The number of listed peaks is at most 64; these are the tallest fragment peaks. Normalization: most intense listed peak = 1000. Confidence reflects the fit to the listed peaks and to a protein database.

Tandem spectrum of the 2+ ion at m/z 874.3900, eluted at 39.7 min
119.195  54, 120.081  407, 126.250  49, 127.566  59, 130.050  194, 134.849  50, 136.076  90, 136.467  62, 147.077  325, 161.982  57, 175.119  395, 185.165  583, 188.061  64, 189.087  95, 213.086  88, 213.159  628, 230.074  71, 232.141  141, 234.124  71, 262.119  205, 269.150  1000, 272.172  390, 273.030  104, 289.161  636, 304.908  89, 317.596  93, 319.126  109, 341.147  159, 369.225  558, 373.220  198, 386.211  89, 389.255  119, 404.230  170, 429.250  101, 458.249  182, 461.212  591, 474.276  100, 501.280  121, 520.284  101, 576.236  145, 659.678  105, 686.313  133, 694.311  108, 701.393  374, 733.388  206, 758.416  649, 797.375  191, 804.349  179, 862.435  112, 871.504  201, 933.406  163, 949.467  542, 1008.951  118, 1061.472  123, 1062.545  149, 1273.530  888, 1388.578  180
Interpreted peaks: y_2 (232.141), y_3 (289.161), y_5 (461.212), y_6 (576.236), y_8 (804.349), y_9 (933.406), y_12 (1273.530), y_13 (1388.578), b_2 (213.159), b_7-H2O (797.375), a_2 (185.165), int(PDQ) (341.147), imm(F) (120.081)
Match: LVFN[+0.9840]PDQEDLDGDGRG
Reliability: fairly high
PTMs: deamidation on N4; Formula: C73H110N20O30; Explained intensity: 37%; Bonds covered: 9 of 15

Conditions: The sample under study is from Homo sapiens. The fragmentation method was HCD.